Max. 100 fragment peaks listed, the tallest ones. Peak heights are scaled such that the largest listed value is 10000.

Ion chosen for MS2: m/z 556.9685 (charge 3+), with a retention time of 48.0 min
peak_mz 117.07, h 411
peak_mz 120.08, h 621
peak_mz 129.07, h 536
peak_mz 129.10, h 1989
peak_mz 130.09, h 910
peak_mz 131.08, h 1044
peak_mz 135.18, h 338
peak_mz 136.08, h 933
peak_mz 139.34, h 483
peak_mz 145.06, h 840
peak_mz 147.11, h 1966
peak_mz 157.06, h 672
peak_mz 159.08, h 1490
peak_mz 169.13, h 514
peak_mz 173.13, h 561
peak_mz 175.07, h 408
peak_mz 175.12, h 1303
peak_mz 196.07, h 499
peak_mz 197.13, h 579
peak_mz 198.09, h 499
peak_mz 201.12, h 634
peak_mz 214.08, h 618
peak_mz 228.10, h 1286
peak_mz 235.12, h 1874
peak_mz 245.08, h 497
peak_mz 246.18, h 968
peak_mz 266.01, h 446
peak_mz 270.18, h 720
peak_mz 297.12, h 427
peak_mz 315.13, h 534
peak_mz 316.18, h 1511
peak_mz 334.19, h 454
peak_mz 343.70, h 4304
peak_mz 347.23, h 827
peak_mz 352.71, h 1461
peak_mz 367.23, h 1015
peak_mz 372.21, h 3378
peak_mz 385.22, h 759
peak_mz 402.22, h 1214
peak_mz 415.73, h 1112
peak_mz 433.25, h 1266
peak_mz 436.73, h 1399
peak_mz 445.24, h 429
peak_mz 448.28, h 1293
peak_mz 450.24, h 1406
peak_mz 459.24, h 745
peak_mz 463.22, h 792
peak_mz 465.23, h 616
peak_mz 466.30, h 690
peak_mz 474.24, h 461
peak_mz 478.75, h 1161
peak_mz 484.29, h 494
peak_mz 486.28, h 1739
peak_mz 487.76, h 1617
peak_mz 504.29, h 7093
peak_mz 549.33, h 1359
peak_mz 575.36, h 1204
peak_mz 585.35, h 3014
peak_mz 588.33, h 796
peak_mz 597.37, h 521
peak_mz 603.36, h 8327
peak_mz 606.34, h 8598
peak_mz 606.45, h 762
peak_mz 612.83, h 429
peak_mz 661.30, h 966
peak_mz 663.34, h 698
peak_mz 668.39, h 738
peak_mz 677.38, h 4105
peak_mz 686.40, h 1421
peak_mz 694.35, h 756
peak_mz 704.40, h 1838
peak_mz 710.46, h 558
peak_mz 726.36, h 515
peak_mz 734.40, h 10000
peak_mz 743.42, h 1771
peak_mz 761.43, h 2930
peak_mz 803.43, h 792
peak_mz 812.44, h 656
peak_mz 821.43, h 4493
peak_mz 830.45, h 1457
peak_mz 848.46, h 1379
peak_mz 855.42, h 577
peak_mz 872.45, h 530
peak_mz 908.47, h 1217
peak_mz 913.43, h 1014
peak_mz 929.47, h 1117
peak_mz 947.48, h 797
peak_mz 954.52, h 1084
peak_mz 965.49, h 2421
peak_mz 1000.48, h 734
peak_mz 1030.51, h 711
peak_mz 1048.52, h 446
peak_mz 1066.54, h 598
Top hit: HPVVAVTGSSGAGTTTVK
How sure: firm, 99%
Alternatives: none in contention
Formula: C71H121N21O25
Matched intensity: 79%
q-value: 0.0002
Observed mass: 1667.884 Da
Assignments: int GS-CO (117.07); int GA (129.07); y1-H2O (129.10); y1-NH3 (130.09); int TG-CO (131.08); int GS (145.06); y1 (147.11); int SS-H2O (157.06); int TG (159.08); int PV-CO (169.13); int VT-CO (173.13); int SS (175.07); int PV (197.13); int VT (201.12); b2 (235.12); y2 (246.18); int VVA (270.18); b3-H2O (316.18); b7-H2O++ (343.70); y3 (347.23); b7++ (352.71); int PVVA (367.23); b8-H2O++ (372.21); y9-H2O++ (402.22); b9-H2O++ (415.73); b4 (433.25); y4 (448.28); b10-H2O++ (459.24); int PVVAV (466.30); y11-H2O++ (474.24); b5-H2O (486.28); b11-H2O++ (487.76); b5 (504.29); y5 (549.33); a6 (575.36); b6-H2O (585.35); y6-H2O (588.33); b6 (603.36); y6 (606.34); y7 (677.38); b7-H2O (686.40); b7 (704.40); y8 (734.40); b8-H2O (743.42); b8 (761.43); y9-H2O (803.43); y9 (821.43); b9-H2O (830.45); b9 (848.46); y10 (908.47); y11-H2O (947.48); y11 (965.49); y12-H2O (1048.52); y12 (1066.54)

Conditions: Sample conditions: organism: Loripes orbiculatus with symbionts (Candidatus Thiodiazotropha taylori, Shewanella sp.); material: gill tissue; setting: intertidal seagrass sediment. Peptides were produced with trypsin as the protease. Tandem mass spectra were obtained on Q Exactive HF by means of HCD fragmentation.